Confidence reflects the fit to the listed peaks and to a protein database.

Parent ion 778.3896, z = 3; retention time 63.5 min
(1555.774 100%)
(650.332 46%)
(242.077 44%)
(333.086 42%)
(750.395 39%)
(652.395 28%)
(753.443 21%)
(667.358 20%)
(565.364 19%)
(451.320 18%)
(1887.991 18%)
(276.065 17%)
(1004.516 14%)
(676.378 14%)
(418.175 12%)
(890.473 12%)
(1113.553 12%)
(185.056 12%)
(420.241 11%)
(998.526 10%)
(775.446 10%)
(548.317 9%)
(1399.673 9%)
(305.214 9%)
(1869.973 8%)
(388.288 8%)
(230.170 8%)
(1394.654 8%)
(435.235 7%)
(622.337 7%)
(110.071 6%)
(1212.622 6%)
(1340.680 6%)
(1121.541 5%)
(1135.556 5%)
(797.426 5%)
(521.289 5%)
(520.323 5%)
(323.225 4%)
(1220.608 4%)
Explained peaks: 110.071 (imm(H)), 276.065 (b(2)), 305.214 (cleaved tag), 333.086 (b(3)), 435.235 (internal PLSH), 451.320 (y(1)), 548.317 (internal PLSHL), 565.364 (y(2)), 652.395 (y(3)), 676.378 (internal PLSHLQ), 753.443 (y(4)), 998.526 (y(7)), 1113.553 (y(8)), 1121.541 (b(10)), 1212.622 (y(9)), 1220.608 (b(11)), 1340.680 (y(10)), 1869.973 (y(15)-18), 1887.991 (y(15))
Best candidate: DC(+57.02)GIPLSHLQVDGGMTSNK(+304.21) (very high)
PTMs: carbamidomethylation on C2 and a TMTpro tag on K19
Elemental formula: C91[13C]7H162N26[15N]2O33S2
Monoisotopic mass: 2332.1476 Da
Explained intensity: 40%
Cleavages seen: 11 of 18
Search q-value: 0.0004
From protein: Glycerol kinase (Gk, Q63060)
Observed mass: 2332.147 Da
Order not fixed by the main ion series: D1-C2, P5-L9, G13-M15

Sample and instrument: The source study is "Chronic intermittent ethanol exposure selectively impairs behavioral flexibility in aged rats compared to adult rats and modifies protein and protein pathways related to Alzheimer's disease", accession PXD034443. Derived from Rattus norvegicus. Experimental condition: material: hippocampus; time: young adult (8 weeks old at start); tmt mix: ethanol gavage and water gavage rats; fraction: 19. Protease used: trypsin. For these measurements the instrument was Q Exactive HF.